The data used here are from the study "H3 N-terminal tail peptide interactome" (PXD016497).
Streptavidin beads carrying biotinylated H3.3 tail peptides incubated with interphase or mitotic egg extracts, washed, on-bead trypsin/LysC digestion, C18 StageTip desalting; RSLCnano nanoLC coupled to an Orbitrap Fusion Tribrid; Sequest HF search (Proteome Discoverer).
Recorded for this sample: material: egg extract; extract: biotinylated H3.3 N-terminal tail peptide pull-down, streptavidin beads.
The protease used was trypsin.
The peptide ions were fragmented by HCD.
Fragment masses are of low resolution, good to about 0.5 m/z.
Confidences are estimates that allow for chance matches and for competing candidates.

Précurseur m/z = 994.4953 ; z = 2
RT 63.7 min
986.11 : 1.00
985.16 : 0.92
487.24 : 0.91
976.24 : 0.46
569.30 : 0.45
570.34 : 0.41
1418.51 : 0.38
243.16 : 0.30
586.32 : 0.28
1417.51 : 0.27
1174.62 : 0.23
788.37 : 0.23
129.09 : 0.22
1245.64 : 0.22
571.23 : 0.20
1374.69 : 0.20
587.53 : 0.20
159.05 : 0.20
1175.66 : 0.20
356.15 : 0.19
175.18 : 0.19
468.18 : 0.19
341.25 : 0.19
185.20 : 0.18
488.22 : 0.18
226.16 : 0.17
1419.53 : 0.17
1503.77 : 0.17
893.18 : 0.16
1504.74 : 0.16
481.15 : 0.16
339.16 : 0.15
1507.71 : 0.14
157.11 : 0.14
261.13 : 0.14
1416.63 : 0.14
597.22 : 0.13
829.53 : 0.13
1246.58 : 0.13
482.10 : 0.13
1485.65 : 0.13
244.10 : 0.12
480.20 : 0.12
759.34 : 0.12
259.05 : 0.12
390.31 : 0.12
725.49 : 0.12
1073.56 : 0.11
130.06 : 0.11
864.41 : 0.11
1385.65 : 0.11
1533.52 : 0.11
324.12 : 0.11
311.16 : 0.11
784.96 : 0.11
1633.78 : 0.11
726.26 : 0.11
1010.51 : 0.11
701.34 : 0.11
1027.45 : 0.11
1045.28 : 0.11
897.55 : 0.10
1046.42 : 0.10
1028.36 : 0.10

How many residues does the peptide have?
Peptide length = 17 residues.

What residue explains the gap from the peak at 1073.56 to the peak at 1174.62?
gap=101.06; residue=threonine (T); residue mass=101.05

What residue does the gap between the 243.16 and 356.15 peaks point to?
The spacing of 112.99 matches leucine or isoleucine (L/I), whose residue mass is 113.08.

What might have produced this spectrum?
#1 QNLEEEATIMKDVPGWK | very high

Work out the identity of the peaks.
390.31  y3
487.24  y4
586.32  y5
701.34  y6
829.53  y7
1073.56  y9
1174.62  y10
1245.64  y11
1374.69  y12
1503.77  y13
243.16  b2
356.15  b3
129.09  y1-H2O
569.30  y5-NH3
226.16  b2-NH3
339.16  b3-NH3
468.18  b4-NH3
597.22  b5-NH3
1010.51  b9-H2O
1385.65  b12-NH3
985.16  precursor-H2O++
159.05  Imm-W
488.22  y4 13C
1175.66  y10 13C
1246.58  y11 13C
1504.74  y13 13C

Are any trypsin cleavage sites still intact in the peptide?
1, on the C-terminal side of K11.

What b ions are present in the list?
b2 and b3.